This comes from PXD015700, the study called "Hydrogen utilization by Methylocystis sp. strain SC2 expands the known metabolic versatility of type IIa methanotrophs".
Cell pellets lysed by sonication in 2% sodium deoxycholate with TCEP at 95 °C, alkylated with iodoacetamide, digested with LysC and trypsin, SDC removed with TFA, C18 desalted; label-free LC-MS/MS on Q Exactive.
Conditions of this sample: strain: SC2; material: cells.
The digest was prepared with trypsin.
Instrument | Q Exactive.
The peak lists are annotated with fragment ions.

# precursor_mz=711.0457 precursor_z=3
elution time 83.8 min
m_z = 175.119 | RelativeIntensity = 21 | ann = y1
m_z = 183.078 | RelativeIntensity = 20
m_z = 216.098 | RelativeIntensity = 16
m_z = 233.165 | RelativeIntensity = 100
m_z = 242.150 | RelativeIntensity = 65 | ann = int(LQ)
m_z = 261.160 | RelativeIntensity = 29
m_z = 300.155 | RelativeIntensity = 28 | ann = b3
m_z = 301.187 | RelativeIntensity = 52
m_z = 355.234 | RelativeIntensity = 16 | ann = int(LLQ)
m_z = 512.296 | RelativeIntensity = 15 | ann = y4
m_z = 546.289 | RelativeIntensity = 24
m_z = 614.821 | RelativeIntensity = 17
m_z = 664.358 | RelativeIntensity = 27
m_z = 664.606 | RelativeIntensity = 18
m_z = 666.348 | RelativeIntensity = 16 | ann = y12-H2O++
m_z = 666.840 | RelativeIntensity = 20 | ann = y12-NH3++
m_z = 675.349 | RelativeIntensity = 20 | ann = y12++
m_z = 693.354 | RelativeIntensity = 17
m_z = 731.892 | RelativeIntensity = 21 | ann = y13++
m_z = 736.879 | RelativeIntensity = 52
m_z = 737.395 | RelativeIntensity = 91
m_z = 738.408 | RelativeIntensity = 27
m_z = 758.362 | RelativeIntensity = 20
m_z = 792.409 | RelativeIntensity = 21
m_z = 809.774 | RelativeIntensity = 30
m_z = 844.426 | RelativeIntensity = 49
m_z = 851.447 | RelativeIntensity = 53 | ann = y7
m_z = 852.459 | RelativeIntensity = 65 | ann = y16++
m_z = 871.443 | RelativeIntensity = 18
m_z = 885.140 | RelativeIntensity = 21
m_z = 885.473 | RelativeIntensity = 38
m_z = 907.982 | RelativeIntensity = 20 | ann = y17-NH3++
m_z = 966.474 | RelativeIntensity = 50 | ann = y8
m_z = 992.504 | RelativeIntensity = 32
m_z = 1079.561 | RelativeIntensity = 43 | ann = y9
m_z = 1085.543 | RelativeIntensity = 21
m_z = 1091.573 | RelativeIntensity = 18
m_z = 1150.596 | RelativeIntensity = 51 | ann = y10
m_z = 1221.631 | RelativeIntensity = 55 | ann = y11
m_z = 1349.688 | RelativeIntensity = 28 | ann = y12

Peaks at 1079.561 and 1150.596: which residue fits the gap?
The peaks are 71.035 apart, matching alanine (A) with residue mass 71.037.

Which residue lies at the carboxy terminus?
Arginine (R)

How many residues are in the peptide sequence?
A total of 20 residues.

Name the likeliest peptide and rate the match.
ADLQGALLQAALDNPQTHVR [99%]